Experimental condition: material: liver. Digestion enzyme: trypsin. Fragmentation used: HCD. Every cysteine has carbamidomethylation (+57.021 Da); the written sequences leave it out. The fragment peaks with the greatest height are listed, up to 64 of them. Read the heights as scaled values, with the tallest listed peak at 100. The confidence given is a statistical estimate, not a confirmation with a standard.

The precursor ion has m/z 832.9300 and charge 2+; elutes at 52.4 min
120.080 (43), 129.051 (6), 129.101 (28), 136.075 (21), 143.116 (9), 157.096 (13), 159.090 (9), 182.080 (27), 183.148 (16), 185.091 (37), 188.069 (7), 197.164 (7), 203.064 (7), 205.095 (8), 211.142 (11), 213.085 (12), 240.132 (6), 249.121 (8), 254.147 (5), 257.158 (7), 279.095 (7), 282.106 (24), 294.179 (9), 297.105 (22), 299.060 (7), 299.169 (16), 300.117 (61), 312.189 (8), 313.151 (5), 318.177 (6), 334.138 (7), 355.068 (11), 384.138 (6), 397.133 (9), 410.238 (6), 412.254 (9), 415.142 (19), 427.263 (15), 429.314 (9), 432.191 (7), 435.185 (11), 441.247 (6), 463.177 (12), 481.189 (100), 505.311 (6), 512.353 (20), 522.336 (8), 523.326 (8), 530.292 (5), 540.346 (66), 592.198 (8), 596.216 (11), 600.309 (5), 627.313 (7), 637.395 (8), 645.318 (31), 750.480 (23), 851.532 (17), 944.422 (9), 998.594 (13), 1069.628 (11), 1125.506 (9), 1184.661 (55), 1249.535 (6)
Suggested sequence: KQGLLPLTFADPSDY, 0.99
Molecular formula: C77H117N17O24; Theoretical neutral mass: 1663.8457 Da; Mass error: -0.2 ppm; Cleavages seen: 12 of 14; Observed mass: 1663.845 Da; Specificity: one end was not made by the enzyme; Residues the ladder does not order: K1-Q2, G3-L4
Ion assignments:
120.080	immonium F
136.075	immonium Y
157.096	PS-CO internal
182.080	y1+
183.148	LP-CO internal
185.091	PS internal
203.064	SD internal
211.142	LP internal
213.085	DP internal
240.132	b2-NH3+
249.121	TF internal
257.158	b2+
279.095	y2-H2O+
282.106	DPS-H2O internal
294.179	PLT-H2O internal
297.105	y2+
299.169	QGL internal
300.117	DPS internal
312.189	PLT internal
334.138	FAD internal
384.138	y3+
410.238	b4-NH3+
412.254	QGLL internal
415.142	DPSD internal
427.263	b4+
435.185	TFAD internal
463.177	y4-H2O+
481.189	y4+
512.353	a5+
522.336	b5-H2O+
523.326	b5-NH3+
530.292	PLTFA internal
540.346	b5+
596.216	y5+
637.395	b6+
645.318	PLTFAD internal
750.480	b7+
851.532	b8+
998.594	b9+
1069.628	b10+
1125.506	y10+
1184.661	b11+